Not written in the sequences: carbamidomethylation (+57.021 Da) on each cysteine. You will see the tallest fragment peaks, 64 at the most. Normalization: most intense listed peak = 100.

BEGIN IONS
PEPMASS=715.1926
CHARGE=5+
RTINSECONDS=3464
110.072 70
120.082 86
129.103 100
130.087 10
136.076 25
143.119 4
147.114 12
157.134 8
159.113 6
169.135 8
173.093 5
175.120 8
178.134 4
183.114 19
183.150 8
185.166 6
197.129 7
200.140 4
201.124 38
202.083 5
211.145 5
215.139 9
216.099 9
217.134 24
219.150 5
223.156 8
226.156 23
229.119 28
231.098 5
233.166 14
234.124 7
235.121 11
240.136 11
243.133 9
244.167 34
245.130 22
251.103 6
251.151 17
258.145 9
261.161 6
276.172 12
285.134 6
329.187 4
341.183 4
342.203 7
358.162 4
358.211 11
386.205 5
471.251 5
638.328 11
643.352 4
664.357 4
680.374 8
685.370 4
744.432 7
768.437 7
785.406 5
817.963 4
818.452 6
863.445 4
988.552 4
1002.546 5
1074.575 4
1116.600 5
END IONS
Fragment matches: [(147.114, "y1 +K"), (244.167, "y2 +P"), (358.211, "y3 +N"), (1074.575, "y9"), (680.374, "y12(2+) +ALT"), (744.432, "y13(2+) +K"), (817.963, "y14(2+) +F"), (229.119, "b2 +LD"), (342.203, "b3 +L"), (471.251, "b4 +E"), (988.552, "b8"), (863.445, "b15(2+)"), (129.103, "y1-H2O"), (130.087, "y1-NH3"), (226.156, "y2-H2O"), (341.183, "y3-NH3"), (201.124, "a2"), (173.093, "internal AT"), (197.129, "internal LT-H2O"), (200.140, "internal KA"), (215.139, "internal LT"), (223.156, "internal HL-CO"), (231.098, "internal TE"), (233.166, "internal LF-CO"), (240.136, "internal EK-H2O"), (243.133, "internal LE"), (251.151, "internal HL"), (258.145, "internal EK"), (261.161, "internal LF"), (276.172, "internal FK"), (358.162, "internal DLE"), (110.072, "immonium H"), (120.082, "immonium F")]
Possible peptides:
1. LDLEEKLFGQ(deam)HLATEVIFKALTGFRNNKNPK (favoured, 65%)
2. LDLEEKLFGQHLATEVIFKALTGFRNNKNPK with an M+1 precursor (outside chance, 20%)
Either deamidation, or the instrument picked a heavier isotope.
Organism: Homo sapiens
Precursor neutral mass: 3570.927 Da

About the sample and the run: The sample under study is from Homo sapiens. Enzyme: trypsin. Fragmentation: HCD.